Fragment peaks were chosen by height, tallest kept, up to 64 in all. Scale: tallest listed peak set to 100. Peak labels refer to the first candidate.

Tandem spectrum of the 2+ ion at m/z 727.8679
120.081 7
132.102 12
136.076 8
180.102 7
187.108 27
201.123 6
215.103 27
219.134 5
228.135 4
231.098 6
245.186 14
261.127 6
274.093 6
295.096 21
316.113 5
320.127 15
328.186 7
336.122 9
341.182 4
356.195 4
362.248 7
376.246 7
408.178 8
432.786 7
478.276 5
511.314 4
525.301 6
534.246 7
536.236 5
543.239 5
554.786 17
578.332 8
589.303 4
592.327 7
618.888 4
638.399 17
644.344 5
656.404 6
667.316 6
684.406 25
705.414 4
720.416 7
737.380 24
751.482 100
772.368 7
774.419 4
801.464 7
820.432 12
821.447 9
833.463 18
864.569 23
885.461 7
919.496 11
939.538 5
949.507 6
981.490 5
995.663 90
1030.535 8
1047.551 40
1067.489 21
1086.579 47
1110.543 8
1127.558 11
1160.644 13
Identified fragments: 295.096 is y(2), 408.178 is y(3), 536.236 is y(4), 772.368 is y(6), 885.461 is y(7), 1127.558 is y(9), 215.103 is b(2), 328.186 is b(3), 820.432 is b(7), 919.496 is b(8), 1047.551 is b(9), 1160.644 is b(10), 231.098 is y(2)-64, 821.447 is y(7)-64, 949.507 is y(8)-64, 1110.543 is y(9)-17, 1030.535 is b(9)-17, 187.108 is a(2), 356.195 is internal LNQ, 478.276 is internal QLHV
Suggested sequence: DVLNQLHVQLM(ox)E - 0.99
Mods: oxidation on M11; Molecular formula: C62H103N17O21S; Mass error: -1.6 ppm; Explained intensity: 28%; Cleavages seen: 8 of 11; Source protein: Extracellular sulfatase Sulf-2 (SULF2, Q8IWU5); Location: 801-812; Protein's organism: Homo sapiens; Neutral mass: 1453.721 Da

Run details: Organism: Homo sapiens. Sample details: strain: C1R.B*07:02; material: B-lymphoblastoid cells; genotype: transfected with HLA-B*07:02; treatment: uninfected; extract: HLA class I peptides immunopurified with W6/32 antibody; fraction: pool 9. Peptides analyzed as is, no protease digest. For these measurements the instrument was Q Exactive.